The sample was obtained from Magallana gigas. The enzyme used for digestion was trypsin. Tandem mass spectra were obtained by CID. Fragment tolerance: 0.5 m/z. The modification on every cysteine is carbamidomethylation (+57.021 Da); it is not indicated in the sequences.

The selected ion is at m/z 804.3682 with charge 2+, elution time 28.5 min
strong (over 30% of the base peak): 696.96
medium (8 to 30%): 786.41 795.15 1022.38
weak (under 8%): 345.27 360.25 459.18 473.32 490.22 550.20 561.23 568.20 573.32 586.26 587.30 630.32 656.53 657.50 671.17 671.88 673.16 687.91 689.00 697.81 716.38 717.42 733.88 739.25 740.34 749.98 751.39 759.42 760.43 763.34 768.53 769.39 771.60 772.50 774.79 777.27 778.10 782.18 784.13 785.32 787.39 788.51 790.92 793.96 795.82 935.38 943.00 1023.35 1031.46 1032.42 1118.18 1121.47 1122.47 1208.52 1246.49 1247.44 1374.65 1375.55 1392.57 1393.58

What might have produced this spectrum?
SQPSSVSENMAQQSK (prob. 99%)

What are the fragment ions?
561.23 [y(5)], 568.20 [b(6)-18], 696.96 [y(13)^2], 785.32 [b(8)-17], 795.15 [precursor-18^2], 935.38 [y(8)], 1022.38 [y(9)], 1023.35 [y(9) 13C], 1392.57 [y(13)], 1393.58 [y(13) 13C]

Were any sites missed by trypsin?
Missed sites: 0.